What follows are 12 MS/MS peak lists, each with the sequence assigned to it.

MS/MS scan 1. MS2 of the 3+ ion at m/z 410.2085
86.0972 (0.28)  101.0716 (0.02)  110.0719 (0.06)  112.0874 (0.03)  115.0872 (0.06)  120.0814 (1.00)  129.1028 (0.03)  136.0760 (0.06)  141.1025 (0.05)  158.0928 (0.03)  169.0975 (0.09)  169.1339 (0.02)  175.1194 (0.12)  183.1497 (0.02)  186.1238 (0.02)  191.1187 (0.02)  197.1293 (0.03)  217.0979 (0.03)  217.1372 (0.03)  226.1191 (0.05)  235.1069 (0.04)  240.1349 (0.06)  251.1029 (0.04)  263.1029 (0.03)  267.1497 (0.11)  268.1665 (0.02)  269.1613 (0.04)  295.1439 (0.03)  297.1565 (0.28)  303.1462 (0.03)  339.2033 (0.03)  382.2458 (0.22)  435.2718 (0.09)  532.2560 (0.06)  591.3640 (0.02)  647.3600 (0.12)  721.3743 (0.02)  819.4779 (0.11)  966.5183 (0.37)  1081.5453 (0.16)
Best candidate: FDYRPDLFR [high]
Modifications: none; Cleavages seen: 4 of 8; Neutral mass: 1227.604 Da
Peaks accounted for: 86.0972 is imm L/I | 112.0874 is imm R-NH3 | 120.0814 is imm F | 136.0760 is imm Y | 158.0928 is y1-NH3 | 175.1194 is y1 | 235.1069 is a2 | 263.1029 is b2 | 435.2718 is y3 | 532.2560 is int DYRP | 966.5183 is y7 | 1081.5453 is y8

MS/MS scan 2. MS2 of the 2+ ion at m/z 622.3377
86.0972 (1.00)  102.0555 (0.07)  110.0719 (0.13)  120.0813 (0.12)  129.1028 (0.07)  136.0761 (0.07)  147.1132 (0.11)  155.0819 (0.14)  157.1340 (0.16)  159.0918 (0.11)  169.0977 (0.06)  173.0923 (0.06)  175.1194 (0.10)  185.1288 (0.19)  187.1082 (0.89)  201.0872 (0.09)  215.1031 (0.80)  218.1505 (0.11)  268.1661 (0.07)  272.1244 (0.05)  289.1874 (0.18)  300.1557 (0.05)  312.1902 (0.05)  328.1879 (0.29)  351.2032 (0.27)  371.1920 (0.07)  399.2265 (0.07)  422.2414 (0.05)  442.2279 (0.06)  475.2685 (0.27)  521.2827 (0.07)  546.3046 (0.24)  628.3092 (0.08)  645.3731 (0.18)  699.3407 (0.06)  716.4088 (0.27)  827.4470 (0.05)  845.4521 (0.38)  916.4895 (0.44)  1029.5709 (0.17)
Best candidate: DVLAEAVAWAAK [high]
Modifications: none; Cleavages seen: 10 of 11; Neutral mass: 1242.661 Da
Peaks accounted for: 86.0972 is imm L/I | 102.0555 is imm E | 129.1028 is y1-H2O | 147.1132 is y1 | 157.1340 is int LA-CO | 159.0918 is imm W | 173.0923 is int AE-CO | 185.1288 is int LA | 187.1082 is a2 | 201.0872 is int AE | 215.1031 is b2 | 218.1505 is y2 | 272.1244 is int AEA | 289.1874 is y3 | 300.1557 is int EAV | 328.1879 is b3 | 371.1920 is int AEAV | 399.2265 is b4 | 475.2685 is y4 | 546.3046 is y5 | 645.3731 is y6 | 716.4088 is y7 | 827.4470 is y8-H2O | 845.4521 is y8 | 916.4895 is y9 | 1029.5709 is y10

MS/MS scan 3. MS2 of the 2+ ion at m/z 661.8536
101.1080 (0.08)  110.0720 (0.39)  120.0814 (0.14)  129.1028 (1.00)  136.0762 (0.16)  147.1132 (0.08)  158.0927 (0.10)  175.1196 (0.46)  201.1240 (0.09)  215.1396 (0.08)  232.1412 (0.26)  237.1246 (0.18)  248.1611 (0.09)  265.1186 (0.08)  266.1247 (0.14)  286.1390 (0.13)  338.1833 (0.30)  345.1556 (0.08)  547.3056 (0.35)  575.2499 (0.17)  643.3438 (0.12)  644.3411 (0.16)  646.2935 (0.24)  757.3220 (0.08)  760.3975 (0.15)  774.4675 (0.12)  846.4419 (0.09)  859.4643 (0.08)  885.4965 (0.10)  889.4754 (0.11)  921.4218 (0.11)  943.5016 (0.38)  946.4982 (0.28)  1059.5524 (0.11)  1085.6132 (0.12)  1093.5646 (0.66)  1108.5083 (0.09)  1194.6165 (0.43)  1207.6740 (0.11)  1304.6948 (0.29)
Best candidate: KTFGDIANTTVR [fairly high]
Modifications: none; Cleavages seen: 5 of 11; Neutral mass: 1321.693 Da
Peaks accounted for: 101.1080 is a1 | 120.0814 is imm F | 158.0927 is y1-NH3 | 175.1196 is y1 | 286.1390 is int GDI | 644.3411 is b6-H2O | 889.4754 is y8 | 946.4982 is y9 | 1093.5646 is y10 | 1194.6165 is y11

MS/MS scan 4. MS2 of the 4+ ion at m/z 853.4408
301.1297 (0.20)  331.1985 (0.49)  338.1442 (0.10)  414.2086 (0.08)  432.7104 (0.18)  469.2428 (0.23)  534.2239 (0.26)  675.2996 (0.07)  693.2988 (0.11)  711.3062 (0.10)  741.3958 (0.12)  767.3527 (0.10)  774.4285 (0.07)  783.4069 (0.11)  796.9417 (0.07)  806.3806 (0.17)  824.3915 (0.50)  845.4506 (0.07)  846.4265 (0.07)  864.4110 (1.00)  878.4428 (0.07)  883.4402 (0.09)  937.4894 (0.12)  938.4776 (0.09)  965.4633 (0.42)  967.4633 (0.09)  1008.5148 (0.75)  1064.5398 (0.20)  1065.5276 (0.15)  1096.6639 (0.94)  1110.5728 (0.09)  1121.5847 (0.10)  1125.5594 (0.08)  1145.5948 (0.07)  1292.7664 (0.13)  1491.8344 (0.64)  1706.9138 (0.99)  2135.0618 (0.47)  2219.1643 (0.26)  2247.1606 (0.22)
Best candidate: HGGQETTLLALYTTIHHFGGIVVTPGYTDPSK [fairly high]
Modifications: none; Cleavages seen: 11 of 31; Neutral mass: 3409.734 Da
Peaks accounted for: 331.1985 is y3 | 432.7104 is y8++ | 469.2428 is b9++ | 534.2239 is int PGYTD | 693.2988 is b7-H2O | 711.3062 is b7 | 767.3527 is y7 | 806.3806 is b8-H2O | 824.3915 is b8 | 864.4110 is y8 | 937.4894 is b9 | 965.4633 is y9 | 1008.5148 is b10 | 1064.5398 is y10 | 1121.5847 is b11 | 1145.5948 is y21++ | 2135.0618 is b20

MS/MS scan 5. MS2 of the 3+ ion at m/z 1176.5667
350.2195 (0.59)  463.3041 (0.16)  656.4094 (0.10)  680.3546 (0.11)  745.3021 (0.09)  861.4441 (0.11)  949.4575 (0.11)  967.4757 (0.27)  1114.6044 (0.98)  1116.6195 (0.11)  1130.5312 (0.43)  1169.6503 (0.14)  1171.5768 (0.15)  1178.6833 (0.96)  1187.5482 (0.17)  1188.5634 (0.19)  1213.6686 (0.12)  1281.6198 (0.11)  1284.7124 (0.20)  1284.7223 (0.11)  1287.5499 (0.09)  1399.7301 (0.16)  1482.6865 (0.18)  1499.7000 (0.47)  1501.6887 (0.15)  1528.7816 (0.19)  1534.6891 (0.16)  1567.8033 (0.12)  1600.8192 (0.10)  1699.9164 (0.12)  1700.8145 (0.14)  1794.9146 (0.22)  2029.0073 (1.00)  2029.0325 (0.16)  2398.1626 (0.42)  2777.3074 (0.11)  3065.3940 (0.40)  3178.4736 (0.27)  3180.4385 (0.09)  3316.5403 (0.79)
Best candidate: LVHLGC[Carbamidomethyl]ASEYGPSQPGSSTAEDAVPRPGGPYGVSK [fairly high]
Modifications: carbamidomethylation on C6; Cleavages seen: 14 of 34; Neutral mass: 3526.678 Da
Peaks accounted for: 350.2195 is b3 | 463.3041 is b4 | 680.3546 is b6 | 861.4441 is y9 | 949.4575 is b9-H2O | 967.4757 is b9 | 1114.6044 is y11 | 1130.5312 is b10 | 1187.5482 is b11 | 1213.6686 is y12 | 1284.7124 is y13 | 1399.7301 is y14 | 1482.6865 is b14-NH3 | 1499.7000 is b14 | 1528.7816 is y15 | 2029.0073 is y21 | 2398.1626 is y25 | 2777.3074 is y28 | 3065.3940 is y31 | 3178.4736 is y32

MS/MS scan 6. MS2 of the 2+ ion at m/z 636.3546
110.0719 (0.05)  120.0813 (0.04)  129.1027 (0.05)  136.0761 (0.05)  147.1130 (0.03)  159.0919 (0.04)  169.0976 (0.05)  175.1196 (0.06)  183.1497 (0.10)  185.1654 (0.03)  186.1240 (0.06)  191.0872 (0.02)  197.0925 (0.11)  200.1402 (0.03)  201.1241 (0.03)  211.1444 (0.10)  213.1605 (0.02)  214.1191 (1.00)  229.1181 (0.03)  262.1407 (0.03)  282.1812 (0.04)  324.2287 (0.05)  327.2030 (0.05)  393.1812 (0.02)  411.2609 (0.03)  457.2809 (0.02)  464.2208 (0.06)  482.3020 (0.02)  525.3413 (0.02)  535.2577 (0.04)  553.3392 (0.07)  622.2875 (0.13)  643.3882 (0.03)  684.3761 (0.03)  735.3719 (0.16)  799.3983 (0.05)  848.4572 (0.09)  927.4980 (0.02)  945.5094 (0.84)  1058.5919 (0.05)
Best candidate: VNIPLLSAAMDK [high]
Modifications: none; Cleavages seen: 10 of 11; Neutral mass: 1270.695 Da
Peaks accounted for: 129.1027 is y1-H2O | 147.1130 is y1 | 183.1497 is int IP-CO | 186.1240 is a2 | 197.0925 is b2-NH3 | 201.1241 is int LS | 211.1444 is int IP | 214.1191 is b2 | 262.1407 is y2 | 324.2287 is int IPL | 327.2030 is b3 | 393.1812 is y3 | 411.2609 is int PLLS | 464.2208 is y4 | 482.3020 is int PLLSA | 535.2577 is y5 | 553.3392 is int PLLSAA | 622.2875 is y6 | 735.3719 is y7 | 848.4572 is y8 | 927.4980 is y9-H2O | 945.5094 is y9 | 1058.5919 is y10

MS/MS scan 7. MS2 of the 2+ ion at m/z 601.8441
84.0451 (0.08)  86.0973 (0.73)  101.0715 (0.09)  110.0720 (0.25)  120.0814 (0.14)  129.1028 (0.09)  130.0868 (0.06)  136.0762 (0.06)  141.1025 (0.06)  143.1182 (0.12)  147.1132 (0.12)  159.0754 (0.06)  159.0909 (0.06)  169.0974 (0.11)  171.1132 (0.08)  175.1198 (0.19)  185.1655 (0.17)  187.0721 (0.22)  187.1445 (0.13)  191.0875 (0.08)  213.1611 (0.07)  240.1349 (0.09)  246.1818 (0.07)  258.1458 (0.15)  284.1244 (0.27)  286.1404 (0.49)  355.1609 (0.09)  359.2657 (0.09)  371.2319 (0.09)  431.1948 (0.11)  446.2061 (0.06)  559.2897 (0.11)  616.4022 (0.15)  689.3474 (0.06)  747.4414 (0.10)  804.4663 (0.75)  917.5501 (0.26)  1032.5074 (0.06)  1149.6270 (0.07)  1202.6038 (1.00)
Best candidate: ADVIGMSGLLVK [high]
Modifications: none; Cleavages seen: 8 of 11; Neutral mass: 1201.674 Da
Peaks accounted for: 86.0973 is imm L/I | 129.1028 is y1-H2O | 130.0868 is y1-NH3 | 143.1182 is int IG-CO | 147.1132 is y1 | 159.0754 is a2 | 171.1132 is int IG | 185.1655 is int VI-CO | 187.0721 is b2 | 213.1611 is int VI | 246.1818 is y2 | 258.1458 is a3 | 286.1404 is b3 | 359.2657 is y3 | 371.2319 is int SGLL | 616.4022 is y6 | 747.4414 is y7 | 804.4663 is y8 | 917.5501 is y9

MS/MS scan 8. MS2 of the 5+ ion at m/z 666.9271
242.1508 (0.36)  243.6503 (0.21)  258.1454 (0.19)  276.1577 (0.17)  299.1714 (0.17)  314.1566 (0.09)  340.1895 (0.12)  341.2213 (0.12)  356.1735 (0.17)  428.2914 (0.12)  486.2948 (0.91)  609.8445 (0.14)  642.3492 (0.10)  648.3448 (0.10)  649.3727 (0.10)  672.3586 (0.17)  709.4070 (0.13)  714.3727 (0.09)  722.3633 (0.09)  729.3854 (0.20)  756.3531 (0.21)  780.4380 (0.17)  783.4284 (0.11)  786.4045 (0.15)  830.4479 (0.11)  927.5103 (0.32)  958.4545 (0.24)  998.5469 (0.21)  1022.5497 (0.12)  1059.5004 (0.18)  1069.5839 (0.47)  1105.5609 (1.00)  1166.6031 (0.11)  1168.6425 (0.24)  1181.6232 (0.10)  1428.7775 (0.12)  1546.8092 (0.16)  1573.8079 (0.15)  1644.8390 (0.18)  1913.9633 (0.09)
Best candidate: NLAFHLSGHILHSIYWHNMTGDGGGEPLEK [fairly high]
Modifications: none; Cleavages seen: 10 of 29; Neutral mass: 3329.599 Da
Peaks accounted for: 243.6503 is y4++ | 258.1454 is y2-H2O | 276.1577 is y2 | 299.1714 is b3 | 340.1895 is b6-NH3++ | 356.1735 is int AFH | 486.2948 is y4 | 672.3586 is y6 | 714.3727 is b13++ | 729.3854 is y7 | 783.4284 is b7 | 786.4045 is y8 | 958.4545 is y10 | 1059.5004 is y11

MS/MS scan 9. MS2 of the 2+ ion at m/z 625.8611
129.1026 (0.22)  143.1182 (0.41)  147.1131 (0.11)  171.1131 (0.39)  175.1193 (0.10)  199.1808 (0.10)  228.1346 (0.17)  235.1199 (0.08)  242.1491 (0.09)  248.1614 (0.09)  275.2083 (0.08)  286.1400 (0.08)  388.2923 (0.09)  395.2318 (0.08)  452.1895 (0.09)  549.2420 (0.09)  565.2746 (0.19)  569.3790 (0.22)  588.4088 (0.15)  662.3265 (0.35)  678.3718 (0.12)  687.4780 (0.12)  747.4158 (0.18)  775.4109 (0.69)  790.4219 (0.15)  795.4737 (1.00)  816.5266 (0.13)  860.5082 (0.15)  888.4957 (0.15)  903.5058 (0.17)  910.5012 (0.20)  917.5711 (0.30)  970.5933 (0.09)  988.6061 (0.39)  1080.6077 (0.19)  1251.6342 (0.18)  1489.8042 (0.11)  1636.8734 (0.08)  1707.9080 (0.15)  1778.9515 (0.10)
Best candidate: AVGLDPEPLIAR [high]
Modifications: none; Cleavages seen: 6 of 11; Neutral mass: 1249.708 Da
Peaks accounted for: 143.1182 is a2 | 171.1131 is b2 | 175.1193 is y1 | 228.1346 is b3 | 286.1400 is int GLD | 569.3790 is y5 | 795.4737 is y7 | 910.5012 is y8 | 1080.6077 is y10

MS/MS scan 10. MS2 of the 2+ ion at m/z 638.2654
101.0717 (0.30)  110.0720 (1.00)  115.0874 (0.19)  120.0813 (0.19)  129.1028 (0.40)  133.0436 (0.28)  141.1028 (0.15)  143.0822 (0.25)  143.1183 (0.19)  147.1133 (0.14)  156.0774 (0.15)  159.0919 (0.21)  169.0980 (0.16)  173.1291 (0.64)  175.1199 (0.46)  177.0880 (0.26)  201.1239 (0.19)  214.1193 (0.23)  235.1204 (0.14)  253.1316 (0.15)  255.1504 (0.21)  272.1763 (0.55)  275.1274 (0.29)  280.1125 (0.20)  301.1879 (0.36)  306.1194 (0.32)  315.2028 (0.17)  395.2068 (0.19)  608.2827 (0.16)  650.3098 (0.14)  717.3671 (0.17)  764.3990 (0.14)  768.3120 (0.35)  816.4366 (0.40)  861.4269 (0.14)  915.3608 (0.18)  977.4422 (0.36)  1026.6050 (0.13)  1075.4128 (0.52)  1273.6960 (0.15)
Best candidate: TVC[Carbamidomethyl]FC[Carbamidomethyl]STMNR [fairly high]
Modifications: carbamidomethylation on C3 and carbamidomethylation on C5; Cleavages seen: 4 of 9; Neutral mass: 1274.516 Da
Peaks accounted for: 120.0813 is imm F | 133.0436 is imm C(cam) | 173.1291 is a2 | 175.1199 is y1 | 201.1239 is b2 | 608.2827 is y5 | 768.3120 is y6 | 1075.4128 is y8

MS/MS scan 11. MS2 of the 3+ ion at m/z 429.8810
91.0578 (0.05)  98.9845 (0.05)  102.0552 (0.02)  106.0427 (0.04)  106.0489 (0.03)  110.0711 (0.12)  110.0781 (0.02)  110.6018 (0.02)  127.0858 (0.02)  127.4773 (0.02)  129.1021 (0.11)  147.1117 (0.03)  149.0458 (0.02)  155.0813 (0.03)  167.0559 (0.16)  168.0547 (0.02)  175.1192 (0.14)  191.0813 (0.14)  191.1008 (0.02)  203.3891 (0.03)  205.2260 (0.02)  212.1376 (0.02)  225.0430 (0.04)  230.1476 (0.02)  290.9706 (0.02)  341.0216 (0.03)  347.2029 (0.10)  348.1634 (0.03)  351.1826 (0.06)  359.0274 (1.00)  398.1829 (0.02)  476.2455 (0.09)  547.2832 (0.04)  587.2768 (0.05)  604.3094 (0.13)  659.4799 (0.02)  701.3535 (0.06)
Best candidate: TKQNDPGAETAR [high]
Modifications: none; Cleavages seen: 7 of 11; Neutral mass: 1286.621 Da
Peaks accounted for: 102.0552 is imm E | 175.1192 is y1 | 212.1376 is b2-H2O | 230.1476 is b2 | 347.2029 is y3 | 351.1826 is y7++ | 398.1829 is b8-NH3++ | 476.2455 is y4 | 547.2832 is y5 | 587.2768 is b5 | 604.3094 is y6 | 701.3535 is y7

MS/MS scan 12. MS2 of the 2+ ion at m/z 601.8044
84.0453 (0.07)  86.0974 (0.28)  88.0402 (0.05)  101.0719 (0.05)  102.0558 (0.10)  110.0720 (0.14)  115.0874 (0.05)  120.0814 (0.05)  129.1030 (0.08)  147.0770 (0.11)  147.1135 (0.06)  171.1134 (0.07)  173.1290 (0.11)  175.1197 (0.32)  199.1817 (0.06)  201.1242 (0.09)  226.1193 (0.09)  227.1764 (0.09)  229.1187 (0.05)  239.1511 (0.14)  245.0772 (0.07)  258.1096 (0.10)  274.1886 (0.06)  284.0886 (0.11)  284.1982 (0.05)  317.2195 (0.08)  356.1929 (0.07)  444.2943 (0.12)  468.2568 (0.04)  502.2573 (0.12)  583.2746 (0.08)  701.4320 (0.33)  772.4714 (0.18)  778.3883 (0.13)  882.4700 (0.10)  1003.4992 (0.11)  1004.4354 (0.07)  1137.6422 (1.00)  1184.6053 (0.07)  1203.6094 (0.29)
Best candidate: EGDEATGVAVVR [fairly high]
Modifications: none; Cleavages seen: 5 of 11; Neutral mass: 1201.594 Da
Peaks accounted for: 84.0453 is imm E-H2O | 88.0402 is imm D | 102.0558 is a1 | 175.1197 is y1 | 274.1886 is y2 | 284.0886 is b3-H2O | 444.2943 is y4 | 701.4320 is y7 | 772.4714 is y8

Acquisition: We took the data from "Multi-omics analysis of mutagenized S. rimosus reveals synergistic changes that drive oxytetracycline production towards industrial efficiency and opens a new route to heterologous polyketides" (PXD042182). Sample origin: Streptomyces rimosus subsp. rimosus. The digesting enzyme was trypsin. Note that the instrument was Q Exactive HF. The peak lists were processed by MaxQuant, which moves fragments of known charge to their 1+ m/z.